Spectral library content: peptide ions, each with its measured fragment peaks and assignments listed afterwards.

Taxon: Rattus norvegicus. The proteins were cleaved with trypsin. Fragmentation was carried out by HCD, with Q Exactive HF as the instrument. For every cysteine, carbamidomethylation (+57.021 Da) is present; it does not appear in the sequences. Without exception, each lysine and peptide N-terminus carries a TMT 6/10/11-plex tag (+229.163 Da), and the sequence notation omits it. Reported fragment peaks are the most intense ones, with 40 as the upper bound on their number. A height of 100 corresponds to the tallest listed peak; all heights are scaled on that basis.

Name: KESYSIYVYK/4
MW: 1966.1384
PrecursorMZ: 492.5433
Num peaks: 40
110.0717 15
119.0495 6
120.0814 6
136.0759 100 imm. Y
169.0974 4
175.1192 11
217.1786 9
230.1707 14 whole tag
235.1446 9
248.1811 9
270.1725 5 y2++
376.2760 49 y1
400.2297 8
402.2567 4 b3++
464.2257 8
469.7906 6
483.7878 9 b4++
488.2529 5
513.3087 18
518.2976 20 b5-H2O++
526.8026 5
527.3033 68 b5++
538.3401 4
539.3399 83 y2
541.3384 3
569.8480 28
574.8396 11 b6-H2O++
577.3147 8
583.3493 8
583.8456 58 b6++
601.3404 4
614.3371 3
638.4097 22 y3
650.8698 3
651.3792 8
665.3777 30 b7++
688.3706 3
801.4753 5 y4
802.4140 15
1053.5951 5 b5
Assignment confidence: 99%

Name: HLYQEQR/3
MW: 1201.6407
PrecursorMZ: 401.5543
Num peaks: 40
101.0715 12 imm. Q
110.0719 34 imm. H
112.0875 16 imm. R-NH3
115.0872 13
136.0760 67 imm. Y
158.0926 11 y1-NH3
170.1210 25
173.1290 16
175.1193 68 y1
184.1188 26 b1++
216.8885 31
216.9150 11
227.6344 19
230.1709 66 whole tag
248.1812 25
261.1742 16
266.6930 21
270.1789 15
301.2081 25
303.1800 15 y2
331.2126 15
339.2349 18 a1
358.2290 13
367.2294 100 b1
370.7349 29
374.2616 15
376.2781 12
388.2577 14
432.2233 10 y3
436.2531 12
439.2537 11
454.2618 38
480.3148 27 b2
482.7682 35
518.2853 58
528.3383 9
543.2581 12 y4-NH3
560.2787 34 y4
646.3762 11
723.3492 14 y5
Assignment confidence: 99%

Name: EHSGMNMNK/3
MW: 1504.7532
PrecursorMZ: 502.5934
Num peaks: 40
104.0534 14 imm. M
110.0718 25 imm. H
112.0875 10
136.0759 10
158.0928 12
167.0555 16
175.1192 52
230.1706 68 whole tag
241.1398 14
248.1809 36
248.6398 10 b2++
262.1512 31
292.1560 10 b3++
299.0623 42
311.6614 25 b4-H2O++
314.6577 18
320.6667 44 b4++
345.1978 100
359.2119 12 b1
372.1908 9
376.2759 42 y1
415.0382 15
443.2079 22 b6++
447.2493 15
470.2955 14
471.7869 19
473.3257 11
481.2752 11
482.2772 28
490.3193 39 y2
496.2717 21 b2
504.2698 15
621.3630 18 y3
640.3274 15 b4
674.3494 10
675.3538 14
735.4031 10 y4
846.4325 10
847.4454 11
848.4349 13
Assignment confidence: 99%